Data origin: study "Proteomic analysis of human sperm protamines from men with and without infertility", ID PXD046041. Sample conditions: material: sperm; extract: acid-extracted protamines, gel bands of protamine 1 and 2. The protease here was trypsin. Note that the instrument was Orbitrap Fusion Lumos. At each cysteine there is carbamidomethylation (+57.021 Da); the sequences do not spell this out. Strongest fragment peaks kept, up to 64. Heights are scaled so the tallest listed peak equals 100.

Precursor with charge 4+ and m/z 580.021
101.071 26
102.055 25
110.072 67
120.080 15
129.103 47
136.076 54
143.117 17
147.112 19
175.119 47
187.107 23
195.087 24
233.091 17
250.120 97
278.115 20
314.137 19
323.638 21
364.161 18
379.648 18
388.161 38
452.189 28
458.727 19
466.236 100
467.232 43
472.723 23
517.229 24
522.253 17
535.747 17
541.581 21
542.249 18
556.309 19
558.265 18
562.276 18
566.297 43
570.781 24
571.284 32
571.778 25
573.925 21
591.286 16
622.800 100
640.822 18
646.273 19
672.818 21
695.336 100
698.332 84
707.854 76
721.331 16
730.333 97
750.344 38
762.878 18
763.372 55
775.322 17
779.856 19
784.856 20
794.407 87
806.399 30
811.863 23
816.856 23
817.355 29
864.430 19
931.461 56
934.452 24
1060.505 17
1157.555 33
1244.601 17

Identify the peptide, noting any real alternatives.
GHHGQEEQGLSPEHVEVYER
Confidence in the match: near certain

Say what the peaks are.
Q immonium (101.071); E immonium (102.055); H immonium (110.072); Y immonium (136.076); y1 (175.119); b2 (195.087); b3-H2O (314.137); b6^2 (323.638); int(PEH) (364.161); b7-NH3^2 (379.648); b7^2 (388.161); b8^2 (452.189); y7^2 (466.236); y3 (467.232); b5 (517.229); y8-NH3^2 (522.253); b15^3 (541.581); y4 (566.297); y10^2 (622.800); b6 (646.273); y5 (695.336); y12^2 (707.854); y13-H2O^2 (762.878); y13-NH3^2 (763.372); b7 (775.322); y6 (794.407); b15^2 (811.863); y7 (931.461); y8 (1060.505); y9 (1157.555); y10 (1244.601)